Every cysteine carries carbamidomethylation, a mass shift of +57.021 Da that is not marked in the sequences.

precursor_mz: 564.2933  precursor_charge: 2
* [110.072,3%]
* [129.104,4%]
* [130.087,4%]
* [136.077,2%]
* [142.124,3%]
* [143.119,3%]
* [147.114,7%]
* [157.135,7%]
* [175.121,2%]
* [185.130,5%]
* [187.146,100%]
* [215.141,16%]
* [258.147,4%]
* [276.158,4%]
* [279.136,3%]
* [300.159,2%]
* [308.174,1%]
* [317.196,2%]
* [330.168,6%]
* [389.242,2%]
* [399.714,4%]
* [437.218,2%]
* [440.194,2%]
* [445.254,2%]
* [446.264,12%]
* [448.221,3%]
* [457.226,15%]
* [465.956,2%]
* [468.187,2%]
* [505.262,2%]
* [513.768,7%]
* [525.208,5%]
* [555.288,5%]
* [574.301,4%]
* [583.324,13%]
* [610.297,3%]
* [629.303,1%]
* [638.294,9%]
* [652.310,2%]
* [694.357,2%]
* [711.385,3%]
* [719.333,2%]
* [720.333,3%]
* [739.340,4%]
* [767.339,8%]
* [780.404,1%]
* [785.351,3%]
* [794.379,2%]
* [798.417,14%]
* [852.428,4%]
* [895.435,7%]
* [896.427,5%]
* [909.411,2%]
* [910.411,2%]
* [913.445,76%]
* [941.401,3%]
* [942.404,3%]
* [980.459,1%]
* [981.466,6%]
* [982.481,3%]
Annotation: y1 = 147.11; y2 = 276.16; y3 = 389.24; y4 = 446.26; y5 = 583.32; y6 = 711.39; y7 = 798.42; y7^2+ = 399.71; y8 = 913.45; y8^2+ = 457.23; y9^2+ = 513.77; b2 = 215.14; b3 = 330.17; b7 = 739.34; b8 = 852.43; b9 = 981.47; y1-H2O = 129.10; y1-NH3 = 130.09; y2-H2O = 258.15; y6-NH3 = 694.36; y7-H2O = 780.40; y8-H2O = 895.44; y8-H2O^2+ = 448.22; a2 = 187.15; parent-H2O^2+ = 555.29; internal-GIE = 300.16; internal-HGI = 308.17; internal-HGIE = 437.22; internal-DSQH = 468.19; Imm-H = 110.07
Proposed peptide: TIDSQHGIEK (prob. 99%)
Modified residues: none; Molecular formula: C47H78N14O18; Mass error: +9.0 ppm; Bond coverage: 9 of 9; Protein's organism: Homo sapiens; Precursor neutral mass: 1126.572 Da

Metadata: Origin (species): Homo sapiens. The peptide ions were fragmented by HCD.